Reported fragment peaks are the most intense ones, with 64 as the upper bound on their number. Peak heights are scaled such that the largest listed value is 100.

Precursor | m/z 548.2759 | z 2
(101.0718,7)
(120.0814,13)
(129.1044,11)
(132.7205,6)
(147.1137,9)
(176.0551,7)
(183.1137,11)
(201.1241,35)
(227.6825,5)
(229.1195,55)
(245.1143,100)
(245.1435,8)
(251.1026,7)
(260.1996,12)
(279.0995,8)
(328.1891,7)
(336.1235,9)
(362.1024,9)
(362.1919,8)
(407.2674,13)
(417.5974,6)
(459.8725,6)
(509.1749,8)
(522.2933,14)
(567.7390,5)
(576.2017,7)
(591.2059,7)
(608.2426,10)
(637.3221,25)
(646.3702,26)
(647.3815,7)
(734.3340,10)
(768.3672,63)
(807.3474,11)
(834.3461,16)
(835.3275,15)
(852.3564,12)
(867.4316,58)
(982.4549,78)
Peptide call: IDVMDDFLK (0.99)
Chemical formula: C49H78N10O16S | Intensity explained: 56% | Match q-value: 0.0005 | From protein: Uncharacterized protein (SAMN02745219_03056, A0A1M6L4V5) | Specificity: one end was not made by the enzyme | Order taken from the database: none
Marked peaks:
(101.0718,7) = unassigned
(120.0814,13) = imm. F
(129.1044,11) = y1-18
(132.7205,6) = unassigned
(147.1137,9) = y1
(176.0551,7) = unassigned
(183.1137,11) = unassigned
(201.1241,35) = a2
(227.6825,5) = unassigned
(229.1195,55) = b2
(245.1143,100) = unassigned
(245.1435,8) = unassigned
(251.1026,7) = unassigned
(260.1996,12) = y2
(279.0995,8) = unassigned
(328.1891,7) = b3
(336.1235,9) = unassigned
(362.1024,9) = internal-MDD
(362.1919,8) = unassigned
(407.2674,13) = y3
(417.5974,6) = unassigned
(459.8725,6) = unassigned
(509.1749,8) = internal-MDDF
(522.2933,14) = y4
(567.7390,5) = unassigned
(576.2017,7) = unassigned
(591.2059,7) = unassigned
(608.2426,10) = unassigned
(637.3221,25) = y5
(646.3702,26) = unassigned
(647.3815,7) = unassigned
(734.3340,10) = unassigned
(768.3672,63) = y6
(807.3474,11) = unassigned
(834.3461,16) = unassigned
(835.3275,15) = unassigned
(852.3564,12) = unassigned
(867.4316,58) = y7
(982.4549,78) = y8

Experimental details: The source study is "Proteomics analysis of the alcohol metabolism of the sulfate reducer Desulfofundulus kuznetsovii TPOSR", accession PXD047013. The sample originates from Desulfofundulus sp. TPOSR. Protease used: trypsin. Instrument: Orbitrap Exploris 480, HCD.